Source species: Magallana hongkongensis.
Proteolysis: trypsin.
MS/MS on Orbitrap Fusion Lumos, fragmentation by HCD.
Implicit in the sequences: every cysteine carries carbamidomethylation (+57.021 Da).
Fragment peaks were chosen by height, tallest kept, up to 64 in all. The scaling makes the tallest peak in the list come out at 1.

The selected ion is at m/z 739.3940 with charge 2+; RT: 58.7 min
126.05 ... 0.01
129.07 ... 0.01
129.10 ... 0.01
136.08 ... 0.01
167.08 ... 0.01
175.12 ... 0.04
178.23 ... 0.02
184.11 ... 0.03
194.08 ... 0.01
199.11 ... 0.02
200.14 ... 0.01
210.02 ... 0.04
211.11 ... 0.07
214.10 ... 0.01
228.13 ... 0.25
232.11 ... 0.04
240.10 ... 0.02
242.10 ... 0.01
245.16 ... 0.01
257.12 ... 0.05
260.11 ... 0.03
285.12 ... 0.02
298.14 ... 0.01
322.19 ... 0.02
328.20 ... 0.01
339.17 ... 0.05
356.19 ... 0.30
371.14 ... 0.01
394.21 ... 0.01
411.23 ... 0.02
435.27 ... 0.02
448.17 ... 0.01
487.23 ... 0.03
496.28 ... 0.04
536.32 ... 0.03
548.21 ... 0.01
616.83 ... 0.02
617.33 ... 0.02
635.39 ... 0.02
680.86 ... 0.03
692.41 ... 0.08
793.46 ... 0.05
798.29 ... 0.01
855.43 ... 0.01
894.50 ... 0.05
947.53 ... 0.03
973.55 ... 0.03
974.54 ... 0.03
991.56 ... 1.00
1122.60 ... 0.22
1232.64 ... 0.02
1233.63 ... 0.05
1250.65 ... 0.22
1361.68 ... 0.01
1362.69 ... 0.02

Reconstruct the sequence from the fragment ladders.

The precursor, m/z 739.3940 with charge state 2+, has neutral mass 1476.773 Da.

The y ions, taken from the C-terminus, build up from water plus a proton (19.018):
y1 175.12: +156.10 = R
y2 322.19: +147.07 = F
y3 435.27: +113.08 = L/I
y4 536.32: +101.05 = T
y5 635.39: +99.07 = V
y6 692.41: +57.02 = G
y7 793.46: +101.05 = T
y8 894.50: +101.04 = T
y9 991.56: +97.06 = P
y10 1122.60: +131.04 = M
y11 1250.65: +128.05 = Q
Between the last y ion and the whole peptide (MH+): 227.13 = a mass that would fit A + R, or L/I + N, or Q + V

b ladder from the N-terminus, baseline proton = 1.007:
b2 228.13: +227.12 = a mass that would fit A + R, or L/I + N, or Q + V
b3 356.19: +128.06 = Q
b4 487.23: +131.04 = M

Sequence with mass gaps: [227.12]QMPTTGVTLFR. I and L are not distinguished.

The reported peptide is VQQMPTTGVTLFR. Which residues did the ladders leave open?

227.12 = VQ (calculated 227.127)
Its calculated mass is 1476.776 Da, and the precursor gives 1476.773.

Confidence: 99%
Fragment assignments: 175.12 -> y1 | 199.11 -> int(PT) | 200.14 -> a2 | 211.11 -> b2-17 | 228.13 -> b2 | 232.11 -> int(QM-28) | 257.12 -> int(QQ) | 260.11 -> int(QM) | 322.19 -> y2 | 328.20 -> a3 | 339.17 -> b3-17 | 356.19 -> b3 | 435.27 -> y3 | 487.23 -> b4 | 496.28 -> y9^2 | 536.32 -> y4 | 616.83 -> y11-18^2 | 617.33 -> y11-18^2 13C | 635.39 -> y5 | 680.86 -> y12-18^2 | 692.41 -> y6 | 793.46 -> y7 | 894.50 -> y8 | 973.55 -> y9-18 | 974.54 -> y9-18 13C | 991.56 -> y9 | 1122.60 -> y10 | 1232.64 -> y11-18 | 1233.63 -> y11-17 | 1250.65 -> y11 | 1361.68 -> y12-17 | 1362.69 -> y12-17 13C